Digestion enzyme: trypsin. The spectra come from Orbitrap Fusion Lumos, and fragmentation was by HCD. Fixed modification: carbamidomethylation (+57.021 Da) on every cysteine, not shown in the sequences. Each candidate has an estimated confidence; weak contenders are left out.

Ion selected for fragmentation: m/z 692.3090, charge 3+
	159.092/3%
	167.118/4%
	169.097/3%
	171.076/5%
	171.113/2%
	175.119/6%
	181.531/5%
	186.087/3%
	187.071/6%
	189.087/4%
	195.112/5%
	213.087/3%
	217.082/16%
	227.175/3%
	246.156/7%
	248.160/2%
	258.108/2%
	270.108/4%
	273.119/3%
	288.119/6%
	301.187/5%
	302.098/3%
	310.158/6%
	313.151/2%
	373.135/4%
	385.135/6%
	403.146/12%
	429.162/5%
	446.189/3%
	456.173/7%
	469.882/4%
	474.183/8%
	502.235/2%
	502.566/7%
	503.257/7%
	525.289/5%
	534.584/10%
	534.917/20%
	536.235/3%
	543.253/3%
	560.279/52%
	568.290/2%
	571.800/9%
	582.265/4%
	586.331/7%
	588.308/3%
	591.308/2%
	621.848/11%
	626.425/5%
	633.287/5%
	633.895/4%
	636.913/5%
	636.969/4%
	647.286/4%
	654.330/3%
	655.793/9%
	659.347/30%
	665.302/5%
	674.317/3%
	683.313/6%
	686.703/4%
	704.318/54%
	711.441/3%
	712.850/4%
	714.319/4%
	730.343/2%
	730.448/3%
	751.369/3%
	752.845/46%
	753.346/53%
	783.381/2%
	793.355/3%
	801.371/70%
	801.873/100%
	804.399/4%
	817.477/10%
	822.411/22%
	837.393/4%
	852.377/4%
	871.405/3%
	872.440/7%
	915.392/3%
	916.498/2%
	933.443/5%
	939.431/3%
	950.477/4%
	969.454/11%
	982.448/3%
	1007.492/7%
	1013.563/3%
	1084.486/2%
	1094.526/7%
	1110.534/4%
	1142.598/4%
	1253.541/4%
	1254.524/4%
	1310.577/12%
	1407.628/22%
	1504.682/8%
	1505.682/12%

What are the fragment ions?
y1 +R = 175.119; y4 +HVN = 525.289; y5 +E = 654.330; y6 +E = 783.381; y7 +W = 969.454; y8 +D = 1084.486; y10 +PE = 1310.577; y10++ = 655.793; y11 +P = 1407.628; y11++ = 704.318; y12 +P = 1504.682; y12++ = 752.845; y13++ +P = 801.371; b2 +TD = 217.082; b3 +A = 288.119; b4 +D = 403.146; b5 +A = 474.183; b3-H2O = 270.108; b4-H2O = 385.135; b5-H2O = 456.173; a2 = 189.087; a5 = 446.189; ADA internal = 258.108; DAD internal = 302.098; DADA internal = 373.135; PPPED internal = 536.235; PPPPED internal = 633.287; imm. W = 159.092; y12++ isotope = 753.346; y13++ isotope = 801.873; y12 isotope = 1505.682

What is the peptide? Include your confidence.
TDADAPPPPEDWEEHVNR
ID confidence: 99%
Next best: nothing close